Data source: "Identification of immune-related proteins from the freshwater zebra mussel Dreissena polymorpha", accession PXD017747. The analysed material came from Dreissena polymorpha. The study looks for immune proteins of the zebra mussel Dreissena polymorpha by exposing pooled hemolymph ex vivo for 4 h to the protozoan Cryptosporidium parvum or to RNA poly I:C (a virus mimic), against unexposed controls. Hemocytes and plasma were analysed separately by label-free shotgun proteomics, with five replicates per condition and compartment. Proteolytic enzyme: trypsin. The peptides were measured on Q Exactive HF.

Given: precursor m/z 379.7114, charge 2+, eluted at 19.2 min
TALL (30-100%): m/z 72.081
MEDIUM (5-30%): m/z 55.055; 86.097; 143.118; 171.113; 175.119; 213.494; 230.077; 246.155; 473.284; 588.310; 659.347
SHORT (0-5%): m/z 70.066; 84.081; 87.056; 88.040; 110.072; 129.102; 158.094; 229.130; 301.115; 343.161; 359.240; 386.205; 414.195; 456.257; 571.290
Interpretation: VADNIAR [0.99]
Precursor error: -0.0 ppm; Cleavages seen: 6 of 6; Precursor neutral mass: 757.408 Da
Matched peaks:
- 72.081: Imm-V
- 143.118: a_2
- 473.284: y_4
- 588.310: y_5
- 175.119: y_1
- 659.347: y_6
- 171.113: b_2
- 86.097: Imm-L/I
- 246.155: y_2
- 230.077: internal DN
- 359.240: y_3
- 229.130: y_2-NH3
- 301.115: internal ADN
- 343.161: internal DNI
- 456.257: y_4-NH3
- 88.040: Imm-D
- 87.056: Imm-N
- 158.094: y_1-NH3
- 414.195: internal ADNI